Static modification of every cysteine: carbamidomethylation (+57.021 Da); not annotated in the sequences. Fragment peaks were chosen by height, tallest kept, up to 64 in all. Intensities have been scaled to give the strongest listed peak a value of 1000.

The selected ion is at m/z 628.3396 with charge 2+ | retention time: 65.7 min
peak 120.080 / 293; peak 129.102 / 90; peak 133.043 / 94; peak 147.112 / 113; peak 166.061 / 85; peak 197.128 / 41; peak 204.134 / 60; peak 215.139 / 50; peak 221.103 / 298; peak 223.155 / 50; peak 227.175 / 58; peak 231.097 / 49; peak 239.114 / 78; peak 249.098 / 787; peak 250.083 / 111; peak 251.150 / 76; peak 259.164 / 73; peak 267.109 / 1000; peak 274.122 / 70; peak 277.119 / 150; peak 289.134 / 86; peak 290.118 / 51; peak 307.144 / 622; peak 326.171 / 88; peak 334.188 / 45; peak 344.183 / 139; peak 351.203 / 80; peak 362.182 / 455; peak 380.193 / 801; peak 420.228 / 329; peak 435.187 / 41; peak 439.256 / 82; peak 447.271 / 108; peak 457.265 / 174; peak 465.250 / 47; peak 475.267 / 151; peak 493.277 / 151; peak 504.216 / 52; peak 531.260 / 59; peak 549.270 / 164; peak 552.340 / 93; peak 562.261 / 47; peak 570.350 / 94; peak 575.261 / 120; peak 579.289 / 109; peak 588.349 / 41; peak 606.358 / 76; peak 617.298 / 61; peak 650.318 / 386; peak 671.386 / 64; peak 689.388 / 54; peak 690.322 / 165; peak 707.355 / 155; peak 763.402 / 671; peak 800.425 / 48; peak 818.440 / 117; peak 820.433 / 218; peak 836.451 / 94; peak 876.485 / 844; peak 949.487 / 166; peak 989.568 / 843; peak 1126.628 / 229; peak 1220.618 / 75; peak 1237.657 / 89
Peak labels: 147.112 -> y1 +K | 307.144 -> y2 +C | 420.228 -> y3 +L | 549.270 -> y4 +E | 650.318 -> y5 +T | 763.402 -> y6 +L | 876.485 -> y7 +I | 989.568 -> y8 +L | 1126.628 -> y9 +H | 267.109 -> b2 +EH | 380.193 -> b3 +L | 493.277 -> b4 +I | 606.358 -> b5 +L | 836.451 -> b7 +TE | 475.267 -> b8++ +L | 129.102 -> y1-H2O | 289.134 -> y2-H2O | 290.118 -> y2-NH3 | 531.260 -> y4-H2O | 249.098 -> b2-H2O | 362.182 -> b3-H2O | 588.349 -> b5-H2O | 818.440 -> b7-H2O | 239.114 -> a2 | 197.128 -> internal LT-H2O | 215.139 -> internal LT | 223.155 -> internal HL-CO | 227.175 -> internal LI | 231.097 -> internal TE | 251.150 -> internal HL | 274.122 -> internal LC | 326.171 -> internal LTE-H2O | 344.183 -> internal LTE | 457.265 -> internal ILTE | 504.216 -> internal TELC | 133.043 -> imm C(cam)
First choice: EHLILTELCK
Assignment confidence: 99%
Also possible: none
Chemical formula: C55H94N14O17S
Calculated mass: 1254.6642 Da
Cleavages seen: 9 of 9
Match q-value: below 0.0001
Order taken from the database: none

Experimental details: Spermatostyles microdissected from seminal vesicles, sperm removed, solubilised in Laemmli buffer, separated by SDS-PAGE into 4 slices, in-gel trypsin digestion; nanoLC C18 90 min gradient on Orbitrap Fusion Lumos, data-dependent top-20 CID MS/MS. Experimental condition: organism: Cuerna striata; material: spermatostyles (pooled from several males); extract: SDS-PAGE gel slice, in-gel tryptic digest; fraction: gel slice 2. Digestion was done with trypsin. The peptides were measured on Orbitrap Fusion Lumos.